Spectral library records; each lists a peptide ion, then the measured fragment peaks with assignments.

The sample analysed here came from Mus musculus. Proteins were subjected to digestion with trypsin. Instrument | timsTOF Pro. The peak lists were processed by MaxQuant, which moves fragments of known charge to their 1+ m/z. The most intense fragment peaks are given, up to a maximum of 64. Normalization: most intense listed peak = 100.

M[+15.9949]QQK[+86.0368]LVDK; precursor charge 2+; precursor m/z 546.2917
BEGIN PEAKS
312.128 -- 2
326.172 -- 1
404.160 -- 2 [b3]
418.242 -- 1
421.183 -- 1
443.251 -- 1
475.285 -- 1
482.262 -- 1
492.770 -- 1
505.293 -- 1
515.293 -- 2
544.001 -- 1
547.950 -- 2
618.289 -- 5 [b4]
688.425 -- 16 [y5]
731.377 -- 3 [b5]
798.469 -- 3 [y6-H2O]
799.456 -- 1 [y6-NH3]
816.481 -- 12 [y6]
830.445 -- 5 [b6]
894.491 -- 1
944.550 -- 5 [y7]
945.540 -- 1
954.531 -- 1
1010.547 -- 3
1027.582 -- 4
1056.543 -- 11
1058.521 -- 1
1074.555 -- 15
1091.577 -- 100 [parent]
END PEAKS
Confidence: very likely